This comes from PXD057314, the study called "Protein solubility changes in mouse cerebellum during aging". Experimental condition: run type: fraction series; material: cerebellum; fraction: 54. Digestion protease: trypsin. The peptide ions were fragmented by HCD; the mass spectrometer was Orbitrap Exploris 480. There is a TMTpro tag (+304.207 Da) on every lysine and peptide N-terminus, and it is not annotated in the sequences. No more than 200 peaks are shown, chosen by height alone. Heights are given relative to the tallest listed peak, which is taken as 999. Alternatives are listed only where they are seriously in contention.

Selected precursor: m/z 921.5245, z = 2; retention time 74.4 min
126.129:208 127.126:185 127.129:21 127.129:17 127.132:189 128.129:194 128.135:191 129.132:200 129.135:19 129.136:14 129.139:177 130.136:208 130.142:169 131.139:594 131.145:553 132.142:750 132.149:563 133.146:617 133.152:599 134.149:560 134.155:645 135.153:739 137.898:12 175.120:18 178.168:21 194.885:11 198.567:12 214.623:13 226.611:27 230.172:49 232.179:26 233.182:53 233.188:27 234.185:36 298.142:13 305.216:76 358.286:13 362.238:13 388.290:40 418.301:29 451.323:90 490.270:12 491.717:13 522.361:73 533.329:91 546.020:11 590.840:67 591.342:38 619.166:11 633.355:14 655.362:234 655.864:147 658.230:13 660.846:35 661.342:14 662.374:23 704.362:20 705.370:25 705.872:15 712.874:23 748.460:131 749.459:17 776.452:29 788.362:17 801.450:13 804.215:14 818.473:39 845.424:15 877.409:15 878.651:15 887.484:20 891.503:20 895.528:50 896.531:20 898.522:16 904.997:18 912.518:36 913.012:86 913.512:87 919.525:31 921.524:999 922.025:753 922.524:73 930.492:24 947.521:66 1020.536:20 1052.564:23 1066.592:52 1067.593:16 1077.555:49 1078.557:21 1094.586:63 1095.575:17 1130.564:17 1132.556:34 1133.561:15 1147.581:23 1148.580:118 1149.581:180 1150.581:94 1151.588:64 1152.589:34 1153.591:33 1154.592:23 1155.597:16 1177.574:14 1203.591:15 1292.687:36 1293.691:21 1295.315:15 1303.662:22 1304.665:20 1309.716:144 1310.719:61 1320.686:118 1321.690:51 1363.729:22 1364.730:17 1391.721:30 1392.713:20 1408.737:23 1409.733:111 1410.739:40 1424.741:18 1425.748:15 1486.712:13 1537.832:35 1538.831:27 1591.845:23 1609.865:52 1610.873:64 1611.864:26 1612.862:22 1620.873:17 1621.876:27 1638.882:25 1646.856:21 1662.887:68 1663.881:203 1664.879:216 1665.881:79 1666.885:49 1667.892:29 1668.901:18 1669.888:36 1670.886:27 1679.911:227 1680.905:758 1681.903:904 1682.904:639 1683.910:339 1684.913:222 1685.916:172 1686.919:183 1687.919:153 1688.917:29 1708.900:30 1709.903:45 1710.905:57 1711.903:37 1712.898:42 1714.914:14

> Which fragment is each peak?
451.32 y1+ +K
522.36 y2+ +A
748.46 y4+ +PE
895.53 y5+ +F
590.84 y7++ +RE
1309.72 y8+ +E
655.36 y8++
1424.74 y9+ +D
712.87 y9++
418.30 b1+ +L
533.33 b2+ +D
662.37 b3+ +E
818.47 b4+ +R
947.52 b5+ +E
1094.59 b6+ +F
1320.69 b8+ +PE
660.85 b8++
1391.72 b9+ +A
1292.69 y8-NH3+
704.36 y9-NH3++
801.45 b4-NH3+
930.49 b5-NH3+
1077.56 b6-NH3+
1303.66 b8-NH3+
919.53 a5+
1066.59 a6+
1363.73 a9+
912.52 prec-H2O++
913.01 prec-NH3++
921.52 prec++
298.14 int(PEA)
305.22 intact tag
126.13 tag reporter
127.13 tag reporter
127.13 tag reporter
127.13 tag reporter
127.13 tag reporter
128.13 tag reporter
128.14 tag reporter
129.13 tag reporter
129.14 tag reporter
129.14 tag reporter
129.14 tag reporter
130.14 tag reporter
130.14 tag reporter
131.14 tag reporter
131.15 tag reporter
132.14 tag reporter
132.15 tag reporter
133.15 tag reporter
133.15 tag reporter
134.15 tag reporter
134.16 tag reporter
135.15 tag reporter
591.34 y7++ iso1
655.86 y8++ iso1
661.34 b8++ iso1
749.46 y4+ iso1
896.53 y5+ iso1
913.51 prec-NH3++ iso1
922.03 prec++ iso1
922.52 prec++ iso2
1067.59 a6+ iso1
1078.56 b6-NH3+ iso1
1293.69 y8-NH3+ iso1
1304.67 b8-NH3+ iso1
1310.72 y8+ iso1
1321.69 b8+ iso1
1364.73 a9+ iso1
1392.71 b9+ iso1
1425.75 y9+ iso1

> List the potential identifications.
LDEREFPEAK
Estimated probability: 0.99
Runners-up: nothing close

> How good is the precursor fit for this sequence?
Calc. m/z 921.5163, error +8.9 ppm.

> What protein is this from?
Glutamate receptor 3 (Gria3, Q9Z2W9), residues 284 to 293.

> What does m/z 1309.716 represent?
At m/z 1309.716: y8+, corresponding to the last 8 residues (EREFPEAK), charge 1+.